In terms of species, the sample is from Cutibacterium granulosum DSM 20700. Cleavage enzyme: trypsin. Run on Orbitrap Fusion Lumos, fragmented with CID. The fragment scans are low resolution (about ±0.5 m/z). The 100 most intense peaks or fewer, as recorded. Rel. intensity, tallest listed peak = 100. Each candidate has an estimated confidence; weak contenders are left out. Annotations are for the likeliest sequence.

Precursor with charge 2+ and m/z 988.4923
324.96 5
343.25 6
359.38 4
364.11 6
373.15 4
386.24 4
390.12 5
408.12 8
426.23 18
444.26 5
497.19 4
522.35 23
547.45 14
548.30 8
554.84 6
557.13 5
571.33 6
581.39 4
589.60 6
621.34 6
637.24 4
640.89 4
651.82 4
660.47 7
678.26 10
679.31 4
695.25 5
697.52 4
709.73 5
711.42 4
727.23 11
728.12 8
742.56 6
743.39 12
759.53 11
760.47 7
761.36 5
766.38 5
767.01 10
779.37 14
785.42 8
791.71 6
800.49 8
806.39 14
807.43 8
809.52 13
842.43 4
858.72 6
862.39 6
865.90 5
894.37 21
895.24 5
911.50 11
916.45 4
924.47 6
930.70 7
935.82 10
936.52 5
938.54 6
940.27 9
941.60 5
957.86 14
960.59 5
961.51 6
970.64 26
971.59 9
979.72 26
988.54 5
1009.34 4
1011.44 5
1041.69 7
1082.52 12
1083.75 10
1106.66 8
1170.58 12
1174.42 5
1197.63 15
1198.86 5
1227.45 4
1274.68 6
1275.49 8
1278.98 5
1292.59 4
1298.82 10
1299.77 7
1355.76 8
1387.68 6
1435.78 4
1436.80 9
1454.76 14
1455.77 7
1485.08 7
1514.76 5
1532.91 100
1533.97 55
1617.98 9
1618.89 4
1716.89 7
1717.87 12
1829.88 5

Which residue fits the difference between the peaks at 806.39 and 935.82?
Difference 129.43, in line with glutamate (E) (residue mass 129.04).

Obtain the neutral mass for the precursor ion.
1974.970 Da, where the mass equals 2 times (m/z − 1.00728).

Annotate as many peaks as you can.
b4: 343.25
y3: 359.38
b5-H2O: 426.23
b5: 444.26
y4: 522.35
y5: 621.34
b7-H2O: 660.47
b7: 678.26
b7 iso1: 679.31
y13++: 767.01
b8: 779.37
y7: 806.39
y7 iso1: 807.43
b15++: 809.52
b9: 894.37
b9 iso1: 895.24
y16++: 911.50
y8: 935.82
y17++: 940.27
prec-H2O++: 979.72
y9: 1082.52
b11: 1170.58
y10: 1197.63
b12: 1227.45
y11: 1298.82
y11 iso1: 1299.77
b13: 1355.76
y12: 1435.78
b14-H2O: 1436.80
b14: 1454.76
b14 iso1: 1455.77
y13-H2O: 1514.76
y13: 1532.91
y13 iso1: 1533.97
y15-NH3: 1717.87
b17: 1829.88

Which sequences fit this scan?
PGSTTPHTDFEGQVYVLK
P(correct): 0.99

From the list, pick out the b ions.
b4, b5, b7, b8, b9, b11, b12, b13, b14, b15 and b17.

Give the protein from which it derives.
Elongation factor Tu (tuf, U1G9Y4), residues 299 to 316.